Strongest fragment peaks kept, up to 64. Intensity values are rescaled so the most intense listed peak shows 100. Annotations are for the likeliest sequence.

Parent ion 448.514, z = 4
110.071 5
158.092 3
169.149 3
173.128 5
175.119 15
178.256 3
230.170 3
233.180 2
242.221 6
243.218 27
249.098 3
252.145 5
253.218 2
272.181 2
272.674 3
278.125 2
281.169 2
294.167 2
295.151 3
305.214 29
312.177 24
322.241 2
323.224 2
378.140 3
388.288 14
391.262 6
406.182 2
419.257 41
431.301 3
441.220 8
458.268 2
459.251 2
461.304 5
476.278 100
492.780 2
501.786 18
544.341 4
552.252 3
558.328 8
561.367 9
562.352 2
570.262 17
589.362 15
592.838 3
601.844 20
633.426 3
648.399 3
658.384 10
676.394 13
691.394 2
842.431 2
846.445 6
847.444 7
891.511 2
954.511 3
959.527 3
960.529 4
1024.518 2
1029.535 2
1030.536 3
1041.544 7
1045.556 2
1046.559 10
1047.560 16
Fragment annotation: 110.071 = immonium H, 158.092 = y1-NH3, 175.119 = y1, 294.167 = y2-H2O, 295.151 = y2-NH3, 305.214 = intact tag, 312.177 = y2, 391.262 = a1, 419.257 = b1, 441.220 = y3, 458.268 = y9+++, 459.251 = b2-NH3, 476.278 = b2, 492.780 = y5-H2O++, 501.786 = y5++, 544.341 = internal-K[TMTpro]E-H2O, 552.252 = y4-H2O, 558.328 = y6++, 561.367 = a3, 562.352 = internal-K[TMTpro]E, 570.262 = y4, 589.362 = b3, 592.838 = y7-H2O++, 601.844 = y7++, 633.426 = internal-SLK[TMTpro], 648.399 = a4, 658.384 = y8++, 676.394 = b4, 691.394 = internal-K[TMTpro]EE
Rank 1: [TMTpro]-NGLSLK[TMTpro]EEHR - almost certain, 99%
Modified residues: a TMTpro tag on the N-terminus and a TMTpro tag on K6
Calculated mass: 1790.0296 Da
Share of listed intensity explained: 69%
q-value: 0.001
Species: Homo sapiens
Measured neutral mass: 1790.027 Da
Order taken from the database: none

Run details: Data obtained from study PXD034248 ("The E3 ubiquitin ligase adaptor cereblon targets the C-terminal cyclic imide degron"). Sampled organism(s): Homo sapiens. The study asks whether C-terminal cyclic imides, formed by cyclization of glutamine or asparagine, act as degrons recognized by the thalidomide-binding domain of cereblon (CRBN). Proteomics covered immunoprecipitated proteins (TMT-labelled), a recombinant protein analysed by full scan, and ubiquitylation site identification. The enzyme used for digestion was trypsin. These are HCD spectra.